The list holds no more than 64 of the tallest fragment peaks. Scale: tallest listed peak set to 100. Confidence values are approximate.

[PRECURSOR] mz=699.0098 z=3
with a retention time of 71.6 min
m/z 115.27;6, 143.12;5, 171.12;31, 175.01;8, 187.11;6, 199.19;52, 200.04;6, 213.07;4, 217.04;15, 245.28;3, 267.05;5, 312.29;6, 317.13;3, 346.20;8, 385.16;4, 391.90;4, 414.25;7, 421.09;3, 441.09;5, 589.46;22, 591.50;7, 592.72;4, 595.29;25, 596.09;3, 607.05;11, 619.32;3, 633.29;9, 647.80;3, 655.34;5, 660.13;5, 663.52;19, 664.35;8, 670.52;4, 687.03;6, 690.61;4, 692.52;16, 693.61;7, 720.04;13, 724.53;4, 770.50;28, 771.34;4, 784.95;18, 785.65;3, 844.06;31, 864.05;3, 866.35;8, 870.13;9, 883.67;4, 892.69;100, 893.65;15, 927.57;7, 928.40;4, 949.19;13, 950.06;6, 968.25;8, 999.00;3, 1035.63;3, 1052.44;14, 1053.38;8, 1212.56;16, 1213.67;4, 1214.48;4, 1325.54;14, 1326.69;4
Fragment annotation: 175.01 [y1 +R], 866.35 [y6], 1052.44 [y8 +GE], 1212.56 [y9 +C[Carbamidomethyl]], 1325.54 [y10 +I], 663.52 [y10(2+)], 720.04 [y11(2+) +I], 844.06 [y13(2+) +FT], 892.69 [y14(2+) +P], 595.29 [y14(3+)], 949.19 [y15(2+) +I], 633.29 [y15(3+)], 199.19 [b2 +VV], 312.29 [b3 +I], 883.67 [b8], 589.46 [y14-H2O(3+)], 171.12 [a2], 770.50 [b7 or y12(2+)], 1053.38 [y8 13C], 1213.67 [y9 13C], 1326.69 [y10 13C]
Interpretation: VVIPFTIIC[Carbamidomethyl]GEC[Carbamidomethyl]DQC[Carbamidomethyl]KR (prob. 98%)
PTMs: carbamidomethylation on C9, carbamidomethylation on C12 and carbamidomethylation on C15
Calculated monoisotopic mass: 2094.0060 Da
Mass error: +0.7 ppm
Bond coverage: 9 of 16
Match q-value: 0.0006
Precursor neutral mass: 2094.008 Da
Stretches of unproven order: F5-T6, G10-E11, C12-K16

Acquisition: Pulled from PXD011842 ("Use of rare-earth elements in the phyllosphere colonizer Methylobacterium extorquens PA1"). The origin of the sample is Methylorubrum extorquens PA1. Sample details: strain: PA1; material: bacterial cells; setting: in planta (Arabidopsis thaliana phyllosphere). Peptides were generated by digestion with trypsin. Mass spectrometer: Orbitrap Fusion. Fragmentation method: HCD. Fragment tolerance: 0.5 m/z.